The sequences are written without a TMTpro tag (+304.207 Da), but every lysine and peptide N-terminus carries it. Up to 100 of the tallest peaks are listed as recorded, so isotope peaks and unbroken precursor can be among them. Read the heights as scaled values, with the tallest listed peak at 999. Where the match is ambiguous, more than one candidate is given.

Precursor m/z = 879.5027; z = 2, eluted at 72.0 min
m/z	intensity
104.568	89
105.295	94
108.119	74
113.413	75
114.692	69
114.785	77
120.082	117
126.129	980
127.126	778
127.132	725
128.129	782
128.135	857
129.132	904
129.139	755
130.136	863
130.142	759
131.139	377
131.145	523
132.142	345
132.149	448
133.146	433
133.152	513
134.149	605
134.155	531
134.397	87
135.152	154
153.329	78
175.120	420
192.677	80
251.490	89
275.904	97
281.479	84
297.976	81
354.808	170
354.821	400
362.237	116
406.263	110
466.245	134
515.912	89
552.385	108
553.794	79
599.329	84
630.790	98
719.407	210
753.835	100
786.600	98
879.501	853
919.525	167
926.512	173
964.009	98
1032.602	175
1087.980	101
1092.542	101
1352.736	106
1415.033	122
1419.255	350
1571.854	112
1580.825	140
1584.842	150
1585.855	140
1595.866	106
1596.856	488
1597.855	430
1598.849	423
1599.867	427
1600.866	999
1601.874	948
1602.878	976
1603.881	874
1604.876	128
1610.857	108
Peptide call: TAQNLSIFLGSFR, probability 99%
Modifications: only the fixed ones
Chemical formula: C74[13C]7H129N19[15N]2O22
Error: +6.4 ppm
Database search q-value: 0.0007
Source protein: Protein diaphanous homolog 1 (Diaph1, O08808)
Organism: Mus musculus
Precursor neutral mass: 1756.991 Da
Peak assignments: 175.120 is y1 | 466.245 is y4 | 926.512 is y8 | 1352.736 is y12 | 406.263 is b1 | 719.407 is b4 | 919.525 is b6 | 1032.602 is b7 | 879.501 is precursor^2 | 120.082 is F immonium | 126.129 is reporter | 127.126 is reporter | 127.132 is reporter | 128.129 is reporter | 128.135 is reporter | 129.132 is reporter | 129.139 is reporter | 130.136 is reporter | 130.142 is reporter | 131.139 is reporter | 131.145 is reporter | 132.142 is reporter | 132.149 is reporter | 133.146 is reporter | 133.152 is reporter | 134.149 is reporter | 134.155 is reporter | 135.152 is reporter

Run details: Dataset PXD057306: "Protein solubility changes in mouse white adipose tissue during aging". This one is from Mus musculus. Conditions of this sample: run type: fraction series; material: white adipose tissue; fraction: basic pH reverse phase fraction 12. Protease used: trypsin. Acquisition: HCD on Q Exactive HF.